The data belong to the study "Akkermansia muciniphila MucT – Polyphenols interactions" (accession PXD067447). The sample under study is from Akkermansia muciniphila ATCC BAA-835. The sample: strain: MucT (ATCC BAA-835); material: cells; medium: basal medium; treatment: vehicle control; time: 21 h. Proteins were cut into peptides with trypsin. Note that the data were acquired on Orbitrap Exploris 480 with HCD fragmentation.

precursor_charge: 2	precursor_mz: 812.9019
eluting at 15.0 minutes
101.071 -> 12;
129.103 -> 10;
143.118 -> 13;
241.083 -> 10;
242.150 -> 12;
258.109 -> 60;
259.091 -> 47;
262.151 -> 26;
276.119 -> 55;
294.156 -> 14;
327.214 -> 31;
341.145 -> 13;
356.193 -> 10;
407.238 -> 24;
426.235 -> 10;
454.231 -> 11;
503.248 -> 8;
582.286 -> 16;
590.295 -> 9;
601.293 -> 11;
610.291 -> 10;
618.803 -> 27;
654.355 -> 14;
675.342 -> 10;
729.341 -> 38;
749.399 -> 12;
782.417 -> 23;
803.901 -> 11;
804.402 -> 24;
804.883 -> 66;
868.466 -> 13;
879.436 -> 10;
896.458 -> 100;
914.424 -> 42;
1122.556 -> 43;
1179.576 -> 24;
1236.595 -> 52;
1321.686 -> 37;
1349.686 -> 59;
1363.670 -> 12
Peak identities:
m/z 276.119: y2
m/z 503.248: y5
m/z 729.341: y7
m/z 327.214: b3
m/z 654.355: b6
m/z 782.417: b7
m/z 896.458: b8
m/z 1122.556: b10
m/z 1179.576: b11
m/z 590.295: b11^2+
m/z 1236.595: b12
m/z 618.803: b12^2+
m/z 1349.686: b13
m/z 675.342: b13^2+
m/z 258.109: y2-18
m/z 259.091: y2-17
m/z 407.238: b4-17
m/z 879.436: b8-17
m/z 610.291: b12-17^2+
m/z 143.118: a2
m/z 868.466: a8
m/z 1321.686: a13
m/z 803.901: precursor-18^2+
m/z 242.150: IQ internal
m/z 341.145: NPE internal
m/z 356.193: GGIQ internal
m/z 454.231: PEGGI internal
m/z 582.286: PEGGIQ internal
m/z 101.071: imm. Q
Candidate: AVRPTEQNPEGGIQE
P(correct): 99%
Modifications: none; Precursor mass error: +2.5 ppm; Bonds covered: 8 of 14; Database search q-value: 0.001; Protein match: Large ribosomal subunit protein uL24 (rplX, B2UQM2); Position in protein: 47-61; Taxon: Akkermansia muciniphila; Specificity: one end was not made by the enzyme